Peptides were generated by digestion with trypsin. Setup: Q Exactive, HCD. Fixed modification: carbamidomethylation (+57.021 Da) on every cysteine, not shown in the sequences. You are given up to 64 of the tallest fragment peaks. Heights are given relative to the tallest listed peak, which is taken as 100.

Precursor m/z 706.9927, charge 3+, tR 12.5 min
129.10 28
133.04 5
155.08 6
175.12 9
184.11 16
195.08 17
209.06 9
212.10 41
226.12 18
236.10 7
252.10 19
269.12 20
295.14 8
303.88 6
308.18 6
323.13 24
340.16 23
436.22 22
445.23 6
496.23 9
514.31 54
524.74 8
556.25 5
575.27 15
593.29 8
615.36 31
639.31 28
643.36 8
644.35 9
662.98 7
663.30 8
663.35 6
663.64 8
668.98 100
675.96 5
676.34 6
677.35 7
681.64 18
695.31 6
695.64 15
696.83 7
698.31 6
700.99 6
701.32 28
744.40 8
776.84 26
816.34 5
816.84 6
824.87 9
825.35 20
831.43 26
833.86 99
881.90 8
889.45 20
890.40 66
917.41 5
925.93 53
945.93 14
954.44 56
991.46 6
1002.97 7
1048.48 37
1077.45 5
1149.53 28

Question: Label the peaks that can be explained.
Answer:
133.04,imm C(cam)
155.08,PG internal
175.12,y(1)+
184.11,a(2)+
195.08,b(2)-NH3+
212.10,b(2)+
226.12,PGA internal
252.10,b(3)-NH3+
269.12,b(3)+
308.18,y(5)++
323.13,b(4)-NH3+
340.16,b(4)+
436.22,b(5)-NH3+
496.23,y(8)++
514.31,y(4)+
524.74,y(9)++
556.25,b(11)-NH3++
575.27,y(10)++
615.36,y(5)+
639.31,y(11)++
668.98,y(18)+++
696.83,y(12)++
700.99,precursor-H2O+++
701.32,precursor-NH3+++
744.40,y(6)+
776.84,y(13)++
824.87,y(14)-H2O++
825.35,y(14)-NH3++
831.43,y(7)+
833.86,y(14)++
881.90,y(15)-NH3++
890.40,y(15)++
917.41,y(16)-NH3++
925.93,y(16)++
945.93,y(17)-NH3++
954.44,y(17)++
991.46,y(8)+
1002.97,y(18)++
1048.48,y(9)+
1149.53,y(10)+

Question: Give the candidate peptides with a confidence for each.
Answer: {"NPGALNCDKTGCSETPKNR": "99%"}